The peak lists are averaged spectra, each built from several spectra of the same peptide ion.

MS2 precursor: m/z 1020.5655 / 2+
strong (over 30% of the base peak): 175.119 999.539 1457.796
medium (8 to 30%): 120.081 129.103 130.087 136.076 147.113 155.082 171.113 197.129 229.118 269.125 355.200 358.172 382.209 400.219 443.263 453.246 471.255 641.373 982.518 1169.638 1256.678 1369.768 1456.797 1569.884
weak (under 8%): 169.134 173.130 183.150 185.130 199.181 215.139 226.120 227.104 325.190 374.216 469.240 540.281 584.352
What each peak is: y1 +R = 175.119, y4 +GAA = 374.216, y7 +GPI = 641.373, y10 +PFN = 999.539, y12 +GI = 1169.638, y13 +S = 1256.678, y14 +L = 1369.768, y16 +LS = 1569.884, b2 +IG = 171.113, b5 +ASA = 400.219, b6 +A = 471.255, b7 +L = 584.352, b16 = 1456.797, y10-NH3 = 982.518, b5-H2O = 382.209, b6-H2O = 453.246, a6 = 443.263, internal GP = 155.082, internal AL = 185.130, internal NGP = 269.125, internal GPIG = 325.190, internal SGIP = 355.200, immonium F = 120.081, b16 13C = 1457.796
Proposed peptides:
  IGASAALSLSGIPFNGPIGAAR, near certain
Mods: none; Elemental formula: C91H150N26O27; Monoisotopic mass: 2039.1164 Da; Bonds covered: 12 of 21; Protein match: Polyribonucleotide nucleotidyltransferase (pnp, P05055); Residues: 132-153

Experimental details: Sample species: Escherichia coli. MS2 fragmentation method: HCD.